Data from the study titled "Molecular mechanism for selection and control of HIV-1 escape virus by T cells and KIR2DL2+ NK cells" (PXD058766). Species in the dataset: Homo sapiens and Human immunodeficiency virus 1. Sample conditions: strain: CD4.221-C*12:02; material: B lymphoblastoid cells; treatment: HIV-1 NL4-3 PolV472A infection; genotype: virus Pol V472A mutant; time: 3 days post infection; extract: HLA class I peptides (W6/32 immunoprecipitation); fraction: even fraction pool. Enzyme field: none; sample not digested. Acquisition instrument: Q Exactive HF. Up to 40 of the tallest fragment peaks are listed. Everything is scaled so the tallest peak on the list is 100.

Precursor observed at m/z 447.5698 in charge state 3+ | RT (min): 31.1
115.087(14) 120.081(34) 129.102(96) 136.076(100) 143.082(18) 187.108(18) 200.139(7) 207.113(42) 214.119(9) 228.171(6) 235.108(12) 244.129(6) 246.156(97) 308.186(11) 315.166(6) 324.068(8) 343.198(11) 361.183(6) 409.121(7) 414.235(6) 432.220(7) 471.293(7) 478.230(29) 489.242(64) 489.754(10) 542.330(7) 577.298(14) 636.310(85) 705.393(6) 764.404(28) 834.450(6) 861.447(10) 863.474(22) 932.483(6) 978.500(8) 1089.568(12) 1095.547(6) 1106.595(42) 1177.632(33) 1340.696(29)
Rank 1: YAKDVKFGADAR (secure)
PTMs: none
Elemental formula: C60H93N17O18
Calculated mass: 1339.6884 Da
Precursor error: -0.7 ppm
Intensity explained: 78%
Measured neutral mass: 1339.688 Da
Stretches of unproven order: A11-R12
Peak labels:
| m/z | ion |
|---|---|
| 136.076 | Imm-Y |
| 246.156 | y2 |
| 636.310 | y6 |
| 489.242 | y5 |
| 1106.595 | y10 |
| 207.113 | a2 |
| 120.081 | Imm-F |
| 1177.632 | y11 |
| 478.230 | b4 |
| 1340.696 | precursor |
| 764.404 | y7 |
| 863.474 | y8 |
| 577.298 | b5 |
| 235.108 | b2 |
| 1089.568 | y10-NH3 |
| 343.198 | internal KDV |
| 489.754 | y9(2+) |
| 978.500 | y9 |
| 471.293 | internal KDVK |
| 432.220 | y4 |
| 200.139 | internal AK |
| 414.235 | internal AKDV |
| 1095.547 | b10 |
| 315.166 | internal AKD |
| 244.129 | internal KD |
| 361.183 | y3 |
| 705.393 | b6 |
| 834.450 | b7-H2O |
| 228.171 | internal VK |